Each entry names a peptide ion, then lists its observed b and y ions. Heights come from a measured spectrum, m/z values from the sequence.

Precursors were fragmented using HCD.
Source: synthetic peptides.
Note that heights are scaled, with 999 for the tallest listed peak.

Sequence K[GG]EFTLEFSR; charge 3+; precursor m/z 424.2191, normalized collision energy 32
175.119 230 y1
205.113 30 y3(2+)
262.151 270 y2
326.177 20 y5(2+)
372.188 160 b2
409.219 799 y3
519.256 190 b3
538.262 999 y4
620.304 260 b4
651.346 300 y5
733.388 90 b5
752.394 100 y6
862.430 10 b6
899.462 20 y7

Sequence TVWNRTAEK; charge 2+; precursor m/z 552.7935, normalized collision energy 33
147.113 190 y1
201.123 190 b2
276.155 50 y2
347.193 30 y3
452.735 350 y7(2+)
502.270 110 y8(2+)
604.341 40 y5
657.347 20 b5
718.384 180 y6
829.432 80 b7
904.464 999 y7
958.474 200 b8
1003.532 20 y8

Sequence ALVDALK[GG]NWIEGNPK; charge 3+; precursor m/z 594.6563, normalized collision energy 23
185.128 310 b2
244.166 40 y2
284.197 100 b3
329.182 20 y6(2+)
399.224 40 b4
415.230 70 y4
422.222 20 y7(2+)
470.261 60 b5
479.243 40 y8(2+)
544.273 290 y5
563.306 50 b9(2+)
583.345 60 b6
600.312 120 y9(2+)
619.848 30 b10(2+)
656.854 120 y10(2+)
657.357 270 y6
684.370 20 b11(2+)
692.373 130 y11(2+)
749.886 559 y12(2+)
799.420 999 y13(2+)
825.483 30 b7
843.436 50 y7
855.962 20 y14(2+)
939.526 30 b8
957.479 60 y8
1125.605 40 b9
1199.617 10 y9

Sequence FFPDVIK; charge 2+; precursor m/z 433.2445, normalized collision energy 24
147.113 20 y1
260.197 30 y2
286.176 120 y5(2+)
295.144 130 b2
359.265 40 y3
359.710 20 y6(2+)
474.292 20 y4
571.345 999 y5
718.413 60 y6